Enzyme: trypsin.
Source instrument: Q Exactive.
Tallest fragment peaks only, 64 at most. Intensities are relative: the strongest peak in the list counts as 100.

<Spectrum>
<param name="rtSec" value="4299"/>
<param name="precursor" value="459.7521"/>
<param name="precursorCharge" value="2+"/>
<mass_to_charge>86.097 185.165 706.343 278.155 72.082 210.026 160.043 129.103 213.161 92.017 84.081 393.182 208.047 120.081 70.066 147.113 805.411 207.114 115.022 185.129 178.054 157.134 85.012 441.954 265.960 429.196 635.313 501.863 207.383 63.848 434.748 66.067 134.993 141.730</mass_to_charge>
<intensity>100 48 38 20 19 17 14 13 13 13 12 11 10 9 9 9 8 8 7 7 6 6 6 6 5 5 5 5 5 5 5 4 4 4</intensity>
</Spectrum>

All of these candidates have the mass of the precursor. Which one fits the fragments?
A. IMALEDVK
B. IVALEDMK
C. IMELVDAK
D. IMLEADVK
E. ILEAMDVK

IVALEDMK (B). Count the b and y ions that match: 2 for A, 7 for B, 2 for C, 2 for D and 2 for E.

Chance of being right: 0.99
Fragment assignments: immonium V 72.082, immonium K-NH3 84.081, immonium L/I 86.097, y1-H2O 129.103, y1 147.113, internal-AL-CO 157.134, internal-AL 185.129, a2 185.165, b2 213.161, y2 278.155, y3 393.182, y5 635.313, y6 706.343, y7 805.411